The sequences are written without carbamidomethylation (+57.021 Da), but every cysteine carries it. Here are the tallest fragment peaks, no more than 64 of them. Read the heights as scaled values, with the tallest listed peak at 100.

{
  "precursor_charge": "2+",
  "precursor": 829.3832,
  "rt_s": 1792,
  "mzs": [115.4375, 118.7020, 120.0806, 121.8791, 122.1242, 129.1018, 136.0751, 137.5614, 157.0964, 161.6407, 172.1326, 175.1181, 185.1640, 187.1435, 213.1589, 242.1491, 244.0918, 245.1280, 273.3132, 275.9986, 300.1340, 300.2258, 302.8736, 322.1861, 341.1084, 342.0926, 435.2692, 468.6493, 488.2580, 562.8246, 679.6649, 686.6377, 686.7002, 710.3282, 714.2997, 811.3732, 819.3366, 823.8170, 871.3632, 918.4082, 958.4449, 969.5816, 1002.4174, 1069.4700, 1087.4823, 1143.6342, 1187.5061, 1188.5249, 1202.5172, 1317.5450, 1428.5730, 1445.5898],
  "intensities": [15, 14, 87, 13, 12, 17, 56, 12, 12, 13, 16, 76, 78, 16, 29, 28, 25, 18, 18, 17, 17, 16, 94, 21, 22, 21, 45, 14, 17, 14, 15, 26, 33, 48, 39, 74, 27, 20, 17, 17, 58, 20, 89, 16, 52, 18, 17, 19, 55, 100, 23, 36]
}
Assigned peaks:
| m/z | ion |
|---|---|
| 175.1181 | y(1) |
| 322.1861 | y(2) |
| 435.2692 | y(3) |
| 710.3282 | y(5) |
| 811.3732 | y(6) |
| 958.4449 | y(7) |
| 1087.4823 | y(8) |
| 1202.5172 | y(9) |
| 1317.5450 | y(10) |
| 1445.5898 | y(11) |
| 213.1589 | b(2) |
| 1069.4700 | y(8)-H2O |
| 1428.5730 | y(11)-NH3 |
| 714.2997 | y(11)-H2O(2+) |
| 185.1640 | a(2) |
| 242.1491 | int(LQ) |
| 244.0918 | int(QD) |
| 120.0806 | F immonium |
Proposed peptide: VLQDDEFTCDLFR
Confidence: 90%
Other possibilities: none close
Modifications: only the fixed ones
Calculated monoisotopic mass: 1656.7454 Da
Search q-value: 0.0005
From protein: Ryanodine receptor 2 (Ryr2, E9Q401)
Observed mass: 1656.752 Da
Order not shown by the fragments: V1-L2, C9-D10

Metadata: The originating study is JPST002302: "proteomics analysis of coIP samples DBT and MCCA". Sample origin: Mus musculus. The enzyme used for digestion was trypsin. MS2 spectra: HCD, acquired on Q Exactive.